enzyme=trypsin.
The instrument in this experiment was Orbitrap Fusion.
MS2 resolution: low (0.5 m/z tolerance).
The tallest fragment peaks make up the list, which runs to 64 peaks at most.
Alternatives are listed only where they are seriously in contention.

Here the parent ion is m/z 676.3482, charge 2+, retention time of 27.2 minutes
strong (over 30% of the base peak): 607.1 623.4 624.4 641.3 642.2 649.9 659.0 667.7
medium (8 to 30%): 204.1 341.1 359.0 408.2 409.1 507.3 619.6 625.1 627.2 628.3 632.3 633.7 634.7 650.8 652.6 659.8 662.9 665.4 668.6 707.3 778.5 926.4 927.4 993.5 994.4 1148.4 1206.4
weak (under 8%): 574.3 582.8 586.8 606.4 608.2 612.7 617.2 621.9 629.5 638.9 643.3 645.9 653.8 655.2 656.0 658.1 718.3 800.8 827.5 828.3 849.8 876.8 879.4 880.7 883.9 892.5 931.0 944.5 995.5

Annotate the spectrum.
y2 204.1 | y4 408.2 | y5 507.3 | y7 707.3 | y8 778.5 | y9 879.4 | y10 993.5 | y13++ 641.3 | b4 359.0 | b6 574.3 | b10 944.5 | b12 1148.4 | b4-H2O 341.1 | b7-H2O 627.2 | b9-H2O 827.5 | b9-NH3 828.3 | b10-H2O 926.4 | b10-NH3 927.4 | a7 617.2 | p-H2O++ 667.7 | y10 13C 994.4

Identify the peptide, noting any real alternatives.
#1 AGTENTASIVGFGK, 0.99

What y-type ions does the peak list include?
y2, y4, y5, y7, y8, y9, y10 and y13.

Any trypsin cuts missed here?
None.

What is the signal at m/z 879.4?
At m/z 879.4 the ion is y9, which denotes the last 9 residues (TASIVGFGK), charge 1+.

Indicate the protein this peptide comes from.
Cysteine desulfurase IscS (iscS, A0AAC9W2X0), residues 235 to 248 (not unique: other genes encoding it, 1).